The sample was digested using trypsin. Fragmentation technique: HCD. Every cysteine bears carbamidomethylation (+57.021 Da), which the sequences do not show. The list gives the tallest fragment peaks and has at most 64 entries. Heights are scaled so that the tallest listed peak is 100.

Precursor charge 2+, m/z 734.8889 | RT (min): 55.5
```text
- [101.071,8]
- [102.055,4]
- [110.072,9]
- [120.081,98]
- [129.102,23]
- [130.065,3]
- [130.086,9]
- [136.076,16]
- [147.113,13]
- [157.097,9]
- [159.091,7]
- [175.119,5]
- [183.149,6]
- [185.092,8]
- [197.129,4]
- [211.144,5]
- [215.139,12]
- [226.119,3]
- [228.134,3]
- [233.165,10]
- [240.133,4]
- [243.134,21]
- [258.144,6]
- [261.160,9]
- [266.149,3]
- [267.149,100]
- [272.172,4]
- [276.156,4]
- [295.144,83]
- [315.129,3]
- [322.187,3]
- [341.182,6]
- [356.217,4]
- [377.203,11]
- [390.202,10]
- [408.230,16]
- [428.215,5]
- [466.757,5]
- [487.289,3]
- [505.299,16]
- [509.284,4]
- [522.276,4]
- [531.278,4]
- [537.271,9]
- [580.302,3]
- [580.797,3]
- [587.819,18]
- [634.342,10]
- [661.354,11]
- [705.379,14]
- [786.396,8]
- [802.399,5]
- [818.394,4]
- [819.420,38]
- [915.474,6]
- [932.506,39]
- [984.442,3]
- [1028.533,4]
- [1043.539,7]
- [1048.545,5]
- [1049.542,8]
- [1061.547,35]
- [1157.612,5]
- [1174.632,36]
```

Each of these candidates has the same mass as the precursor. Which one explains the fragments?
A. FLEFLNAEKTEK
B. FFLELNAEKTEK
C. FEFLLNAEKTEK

B. Looking at matched b and y ions, we get 13 for A, 17 for B and 11 for C.

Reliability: 0.99
Marked peaks: a2 at 267.149; imm. F at 120.081; b2 at 295.144; y8 at 932.506; y7 at 819.420; y10 at 1174.632; y9 at 1061.547; y1-18 at 129.102; internal-LE at 243.134; y10(2+) at 587.819; y4 at 505.299; b3 at 408.230; y6 at 705.379; y1 at 147.113; internal-LE-28 at 215.139; y11(2+) at 661.354; y3 at 377.203; internal-FL-28 at 233.165; internal-FLE at 390.202; y5 at 634.342; b4 at 537.271; internal-FL at 261.160; y1-17 at 130.086; y9-18 at 1043.539; y2-18 at 258.144; y8-17 at 915.474; y7-17 at 802.399; y8(2+) at 466.757; internal-ELNA at 428.215; y10-17 at 1157.612; y9(2+) at 531.278; internal-LEL at 356.217; imm. E at 102.055; y2 at 276.156; y9-18(2+) at 522.276; internal-NAE at 315.129; internal-LN at 228.134; y4-18 at 487.289